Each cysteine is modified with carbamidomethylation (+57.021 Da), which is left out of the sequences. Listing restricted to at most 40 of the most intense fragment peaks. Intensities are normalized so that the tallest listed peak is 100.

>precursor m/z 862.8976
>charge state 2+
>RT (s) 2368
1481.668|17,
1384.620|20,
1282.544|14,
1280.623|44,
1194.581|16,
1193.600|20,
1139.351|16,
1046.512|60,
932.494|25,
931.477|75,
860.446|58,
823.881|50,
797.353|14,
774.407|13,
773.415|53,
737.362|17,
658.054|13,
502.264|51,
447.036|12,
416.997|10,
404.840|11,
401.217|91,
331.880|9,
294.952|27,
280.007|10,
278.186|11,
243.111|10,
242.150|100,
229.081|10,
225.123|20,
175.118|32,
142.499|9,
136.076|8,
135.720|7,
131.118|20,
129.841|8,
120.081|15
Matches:
1. [+43.0058]-IQCSFDASGTLTPER (probable)
Chemical formula: C71H113N21O27S; Calculated monoisotopic mass: 1723.7835 Da; Share of listed intensity explained: 50%; Bonds covered: 9 of 14; Order not shown by the fragments: I1-C3, G9-L11, P13-E14
Peaks accounted for:
| m/z | ion |
|---|---|
| 120.081 | immonium F |
| 175.118 | y1 |
| 401.217 | y3 |
| 502.264 | y4 |
| 773.415 | y7 |
| 860.446 | y8 |
| 931.477 | y9 |
| 1046.512 | y10 |
| 1193.600 | y11 |
| 1280.623 | y12 |

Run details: Species of origin: Homo sapiens. Proteolysis: trypsin. Fragmented by HCD.